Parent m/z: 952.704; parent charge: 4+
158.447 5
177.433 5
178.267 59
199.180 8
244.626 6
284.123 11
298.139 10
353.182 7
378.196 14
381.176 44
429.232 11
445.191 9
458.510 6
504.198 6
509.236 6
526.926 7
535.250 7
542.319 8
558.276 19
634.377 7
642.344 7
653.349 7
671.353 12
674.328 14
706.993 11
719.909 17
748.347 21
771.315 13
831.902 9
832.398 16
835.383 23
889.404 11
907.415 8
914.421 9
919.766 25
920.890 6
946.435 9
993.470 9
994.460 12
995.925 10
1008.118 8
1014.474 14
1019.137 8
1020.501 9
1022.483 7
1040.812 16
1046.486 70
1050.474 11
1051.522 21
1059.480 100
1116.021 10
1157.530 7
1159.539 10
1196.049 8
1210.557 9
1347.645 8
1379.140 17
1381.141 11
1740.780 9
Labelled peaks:
mz,ion
378.196,y4
748.347,y8
1347.645,y13
674.328,y13^2
831.902,y16^2 +TVD
889.404,y17^2 +D
946.435,y18^2 +N
1059.480,y20^2 +PE
1116.021,y21^2 +I
1159.539,y22^2 +S
1379.140,y27^2
919.766,y27^3
1046.486,y31^3
429.232,b4
542.319,b5 +L
671.353,b6 +E
1051.522,b10
1050.474,y20-H2O^2
653.349,b6-H2O
199.180,a2
284.123,internal-PGE
381.176,internal-EPPG
445.191,internal-DSLE
535.250,internal-PPGEPG
832.398,y16^2 iso1
Likeliest peptide: LLDSLEPPGEPGPSTSIPENDTVDGREEKPASDSSGK [0.90]
Mods: none
Calculated monoisotopic mass: 3806.7970 Da
Bonds covered: 13 of 36
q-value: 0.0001

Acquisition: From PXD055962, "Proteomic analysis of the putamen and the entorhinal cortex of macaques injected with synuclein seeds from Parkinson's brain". Putamen and entorhinal cortex patches lysed in RIPA; 5 µg protein short SDS-PAGE, in-gel trypsin digestion, peptide extraction; label-free LC-MS/MS on Orbitrap Fusion Lumos. Recorded for this sample: organism: Papio (baboon). Proteolysis was carried out with trypsin. Recorded with HCD fragmentation (instrument: Orbitrap Fusion Lumos).